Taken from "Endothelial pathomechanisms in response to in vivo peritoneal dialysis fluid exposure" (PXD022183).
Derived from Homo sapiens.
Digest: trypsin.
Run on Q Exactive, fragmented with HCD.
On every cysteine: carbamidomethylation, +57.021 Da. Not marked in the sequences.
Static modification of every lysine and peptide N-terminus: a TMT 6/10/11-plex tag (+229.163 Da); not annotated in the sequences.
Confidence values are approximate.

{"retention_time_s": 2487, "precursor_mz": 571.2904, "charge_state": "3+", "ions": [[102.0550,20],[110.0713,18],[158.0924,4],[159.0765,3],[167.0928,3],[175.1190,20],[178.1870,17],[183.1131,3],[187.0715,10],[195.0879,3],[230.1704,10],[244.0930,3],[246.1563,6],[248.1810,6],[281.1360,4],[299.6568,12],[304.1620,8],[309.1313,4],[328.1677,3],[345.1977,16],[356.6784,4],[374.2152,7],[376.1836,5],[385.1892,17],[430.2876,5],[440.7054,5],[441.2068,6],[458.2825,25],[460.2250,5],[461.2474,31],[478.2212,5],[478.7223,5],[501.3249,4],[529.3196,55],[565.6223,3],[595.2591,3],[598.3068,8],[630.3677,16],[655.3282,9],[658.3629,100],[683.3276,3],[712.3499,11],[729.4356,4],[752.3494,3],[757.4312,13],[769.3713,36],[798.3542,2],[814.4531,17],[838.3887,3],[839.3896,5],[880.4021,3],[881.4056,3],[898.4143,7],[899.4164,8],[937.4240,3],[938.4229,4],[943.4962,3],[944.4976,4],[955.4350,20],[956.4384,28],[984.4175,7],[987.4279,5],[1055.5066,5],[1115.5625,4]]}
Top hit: DLAEVGEGGGHSQAR [0.99]
Precursor mass error: +0.3 ppm | Backbone bonds with an ion: 14 of 14 | Precursor neutral mass: 1710.849 Da
Identified fragments: 175.1190 is y1, 246.1563 is y2, 374.2152 is y3, 461.2474 is y4, 598.3068 is y5, 299.6568 is y5^2+, 655.3282 is y6, 328.1677 is y6^2+, 712.3499 is y7, 356.6784 is y7^2+, 769.3713 is y8, 385.1892 is y8^2+, 898.4143 is y9, 955.4350 is y10, 478.2212 is y10^2+, 345.1977 is b1, 458.2825 is b2, 529.3196 is b3, 658.3629 is b4, 757.4312 is b5, 814.4531 is b6, 943.4962 is b7, 158.0924 is y1-NH3, 752.3494 is y8-NH3, 376.1836 is y8-H2O^2+, 880.4021 is y9-H2O, 440.7054 is y9-H2O^2+, 937.4240 is y10-H2O, 430.2876 is a2, 501.3249 is a3, 630.3677 is a4, 729.4356 is a5, 159.0765 is int(GE-CO), 167.0928 is int(GH-CO), 187.0715 is int(GE), 195.0879 is int(GH), 244.0930 is int(GEG), 309.1313 is int(GGGH), 102.0550 is imm. E, 110.0713 is imm. H, 230.1704 is whole tag, 478.7223 is y10^2+ M+1, 881.4056 is y9-H2O M+1